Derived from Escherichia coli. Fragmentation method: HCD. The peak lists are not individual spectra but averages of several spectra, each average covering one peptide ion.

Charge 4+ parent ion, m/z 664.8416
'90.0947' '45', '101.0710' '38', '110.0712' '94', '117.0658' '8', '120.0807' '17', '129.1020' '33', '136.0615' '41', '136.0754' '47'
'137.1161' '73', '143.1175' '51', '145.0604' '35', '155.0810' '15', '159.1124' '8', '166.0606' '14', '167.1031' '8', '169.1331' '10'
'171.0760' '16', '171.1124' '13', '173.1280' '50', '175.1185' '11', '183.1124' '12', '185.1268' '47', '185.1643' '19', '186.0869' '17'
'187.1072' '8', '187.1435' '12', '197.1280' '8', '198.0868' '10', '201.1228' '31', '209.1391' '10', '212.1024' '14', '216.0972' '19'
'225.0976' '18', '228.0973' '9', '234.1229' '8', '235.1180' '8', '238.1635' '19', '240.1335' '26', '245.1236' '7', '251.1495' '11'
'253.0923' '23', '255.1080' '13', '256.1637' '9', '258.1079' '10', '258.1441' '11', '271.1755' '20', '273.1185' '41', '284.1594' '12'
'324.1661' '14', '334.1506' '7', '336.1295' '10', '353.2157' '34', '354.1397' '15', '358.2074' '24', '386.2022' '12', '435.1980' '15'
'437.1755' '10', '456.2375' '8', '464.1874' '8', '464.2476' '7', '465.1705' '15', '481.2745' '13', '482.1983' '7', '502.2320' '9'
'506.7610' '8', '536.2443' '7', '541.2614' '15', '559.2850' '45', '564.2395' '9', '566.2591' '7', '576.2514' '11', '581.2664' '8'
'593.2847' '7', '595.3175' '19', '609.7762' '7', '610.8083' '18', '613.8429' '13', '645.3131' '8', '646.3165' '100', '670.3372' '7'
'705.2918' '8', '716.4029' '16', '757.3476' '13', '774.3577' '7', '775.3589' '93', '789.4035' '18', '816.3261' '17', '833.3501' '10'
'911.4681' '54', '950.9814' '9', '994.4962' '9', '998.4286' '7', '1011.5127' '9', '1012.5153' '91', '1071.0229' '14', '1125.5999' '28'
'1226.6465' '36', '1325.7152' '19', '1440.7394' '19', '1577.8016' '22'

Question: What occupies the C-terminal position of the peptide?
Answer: The residue is arginine (R).

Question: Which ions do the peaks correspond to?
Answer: Q immonium (101.0710); H immonium (110.0712); internal-SG-CO (117.0658); Y immonium (136.0754); internal-GI-CO (143.1175); internal-SG (145.0604); internal-GI (171.1124); a2 (173.1280); b2-H2O (183.1124); y1 (185.1268); internal-GAG (186.0869); internal-SGA-H2O (198.0868); b2 (201.1228); internal-PN (212.1024); internal-SGA (216.0972); internal-SH (225.0976); internal-TK(+8.01) (238.1635); b3-H2O (240.1335); internal-HD (253.0923); internal-QE (258.1079); b3 (258.1441); internal-SGAG (273.1185); internal-SHV (324.1661); internal-ESH-H2O (336.1295); internal-ESH (354.1397); a5 (358.2074); b5 (386.2022); y7^2 (456.2375); b6-H2O (481.2745); internal-QESH (482.1983); y8^2 (506.7610); y4 (559.2850); y5 (646.3165); y6-H2O (757.3476); y6 (775.3589); y13^2 (789.4035); y7 (911.4681); y16^2 (950.9814); y8-H2O (994.4962); y8 (1012.5153); y18-NH3^2 (1071.0229); y9 (1125.5999); y10 (1226.6465); y11 (1325.7152); y12 (1440.7394); y13 (1577.8016)

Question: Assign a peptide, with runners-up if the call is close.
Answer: ISGAGIQESHVHDVTITK(+8.01)ESPNYR(+10.01)
Confidence in the match: 99%